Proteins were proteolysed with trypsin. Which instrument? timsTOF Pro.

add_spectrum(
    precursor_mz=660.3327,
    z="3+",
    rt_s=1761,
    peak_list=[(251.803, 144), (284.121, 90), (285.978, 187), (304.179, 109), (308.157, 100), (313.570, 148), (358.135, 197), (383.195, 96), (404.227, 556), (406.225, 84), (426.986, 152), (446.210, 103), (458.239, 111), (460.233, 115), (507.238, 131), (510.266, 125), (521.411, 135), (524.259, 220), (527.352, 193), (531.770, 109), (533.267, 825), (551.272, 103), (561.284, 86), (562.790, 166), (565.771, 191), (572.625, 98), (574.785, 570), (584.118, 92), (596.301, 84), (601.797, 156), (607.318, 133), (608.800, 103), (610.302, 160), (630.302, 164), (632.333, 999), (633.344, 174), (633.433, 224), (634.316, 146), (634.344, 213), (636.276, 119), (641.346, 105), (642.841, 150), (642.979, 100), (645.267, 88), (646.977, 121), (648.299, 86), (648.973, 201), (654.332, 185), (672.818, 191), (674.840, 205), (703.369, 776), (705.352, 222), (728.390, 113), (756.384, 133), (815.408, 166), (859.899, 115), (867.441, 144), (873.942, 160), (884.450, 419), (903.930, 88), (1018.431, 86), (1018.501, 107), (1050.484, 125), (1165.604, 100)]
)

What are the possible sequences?
IDERLEQYTQAVETAGR
Probability correct: 0.99

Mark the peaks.
632.333 y6, 533.267 y5, 703.369 y7, 574.785 b9++, 404.227 y4, 884.450 b7, 524.259 b8++, 565.771 b9-H2O++, 654.332 p-H2O+++, 630.302 b10-NH3++, 867.441 y15-NH3++, 756.384 b6, 728.390 a6, 458.239 y9-NH3++, 308.157 y6-NH3++

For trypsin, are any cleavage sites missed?
1; cleavage was missed after R4.